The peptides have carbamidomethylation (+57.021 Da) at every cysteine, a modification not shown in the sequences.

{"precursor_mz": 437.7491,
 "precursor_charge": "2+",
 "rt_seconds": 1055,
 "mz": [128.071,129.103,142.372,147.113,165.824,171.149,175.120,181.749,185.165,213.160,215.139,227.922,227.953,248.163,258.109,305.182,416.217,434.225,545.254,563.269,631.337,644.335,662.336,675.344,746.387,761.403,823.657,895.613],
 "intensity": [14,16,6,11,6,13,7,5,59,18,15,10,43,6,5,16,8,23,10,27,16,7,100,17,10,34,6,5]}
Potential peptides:
1. IVVEEGTK [high]
Elemental formula: C38H67N9O14
Monoisotopic mass: 873.4807 Da
Precursor error: +3.3 ppm
Bonds covered: 7 of 7
Measured neutral mass: 873.484 Da
Order taken from the database: none
Peaks accounted for:
mz,ion
129.103,y1-H2O
147.113,y1
185.165,a2
213.160,b2
248.163,y2
305.182,y3
416.217,y4-H2O
434.225,y4
545.254,y5-H2O
563.269,y5
662.336,y6
761.403,y7

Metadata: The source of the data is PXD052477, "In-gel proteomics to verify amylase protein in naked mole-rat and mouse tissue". Species in the dataset: Mus musculus and Heterocephalus glaber. Recorded for this sample: extract: in-gel tryptic digest. Digestion of the proteins employed trypsin. Fragmentation by HCD; spectra measured on Orbitrap Exploris 480.